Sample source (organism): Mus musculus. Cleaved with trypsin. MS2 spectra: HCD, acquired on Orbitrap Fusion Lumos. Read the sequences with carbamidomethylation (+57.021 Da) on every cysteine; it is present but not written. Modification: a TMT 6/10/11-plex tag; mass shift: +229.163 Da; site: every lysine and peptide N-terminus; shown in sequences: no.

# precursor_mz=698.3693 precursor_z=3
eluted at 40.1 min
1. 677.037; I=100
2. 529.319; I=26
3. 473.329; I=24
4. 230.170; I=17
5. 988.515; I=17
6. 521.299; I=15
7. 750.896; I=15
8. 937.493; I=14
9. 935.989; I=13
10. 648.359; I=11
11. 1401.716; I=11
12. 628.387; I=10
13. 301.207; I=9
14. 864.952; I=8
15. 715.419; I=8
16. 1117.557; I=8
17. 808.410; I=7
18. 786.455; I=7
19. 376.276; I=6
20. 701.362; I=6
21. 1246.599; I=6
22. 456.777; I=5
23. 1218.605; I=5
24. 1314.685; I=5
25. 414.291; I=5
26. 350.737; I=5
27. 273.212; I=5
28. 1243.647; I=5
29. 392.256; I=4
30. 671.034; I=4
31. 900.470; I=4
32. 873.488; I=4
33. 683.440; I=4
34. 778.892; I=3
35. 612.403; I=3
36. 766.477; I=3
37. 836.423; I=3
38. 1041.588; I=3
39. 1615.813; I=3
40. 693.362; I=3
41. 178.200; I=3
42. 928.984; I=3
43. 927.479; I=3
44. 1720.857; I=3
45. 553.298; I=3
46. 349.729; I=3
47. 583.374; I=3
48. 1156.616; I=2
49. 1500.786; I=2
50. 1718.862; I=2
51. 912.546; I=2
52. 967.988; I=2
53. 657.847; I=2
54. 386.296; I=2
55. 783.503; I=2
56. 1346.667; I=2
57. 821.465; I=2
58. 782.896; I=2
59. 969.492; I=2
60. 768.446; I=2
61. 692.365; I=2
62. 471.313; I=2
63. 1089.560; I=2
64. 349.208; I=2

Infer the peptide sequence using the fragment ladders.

The precursor at m/z 698.3693, charge 3+, has a neutral mass of 2092.086 Da.

Series: b; read from: N-terminus; start: a proton (1.007):
b1 301.207: +300.200 = A with the terminal +229.16
b2 414.291: +113.084 = L/I
b3 529.319: +115.028 = D
b4 628.387: +99.068 = V
b5 715.419: +87.032 = S
b6 786.455: +71.036 = A
b7 873.488: +87.033 = S
b8 988.515: +115.027 = D
b9 1117.557: +129.042 = E
b10 1246.599: +129.042 = E
Between the last b ion and the whole peptide (MH+ - H2O): 828.48 = a gap of unknown composition

That gives ALDVSASDEE<828.48>; these steps do not settle the rest. Read L as L or I.

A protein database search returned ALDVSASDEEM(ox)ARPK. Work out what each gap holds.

M(ox)ARPK(tmt) weighs 828.484, for the gap of 828.48.
Calculated mass 2092.088 Da; observed 2092.086 Da.

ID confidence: 0.99
Explained peaks: 677.037 (p-CH4SO^3); 529.319 (b3); 473.329 (y2); 230.170 (tag ion); 988.515 (b8); 521.299 (y7-CH4SO^2); 750.896 (y12-CH4SO^2); 1401.716 (y11-CH4SO); 628.387 (b4); 301.207 (b1); 715.419 (b5); 1117.557 (b9); 786.455 (b6); 376.276 (y1); 1246.599 (b10); 1218.605 (a10); 1314.685 (y10-CH4SO); 414.291 (b2); 350.737 (y4^2); 273.212 (a1); 1243.647 (y9-CH4SO); 873.488 (b7); 683.440 (y4-NH3); 612.403 (y3-NH3); 1041.588 (y7-CH4SO); 1615.813 (y13-CH4SO); 553.298 (y7^2); 1156.616 (y8-CH4SO); 1500.786 (y12-CH4SO); 912.546 (y6-CH4SO); 386.296 (a2); 783.503 (y5-CH4SO); 782.896 (y12^2); 768.446 (b6-H2O); 692.365 (p-H2O^3); 1089.560 (a9)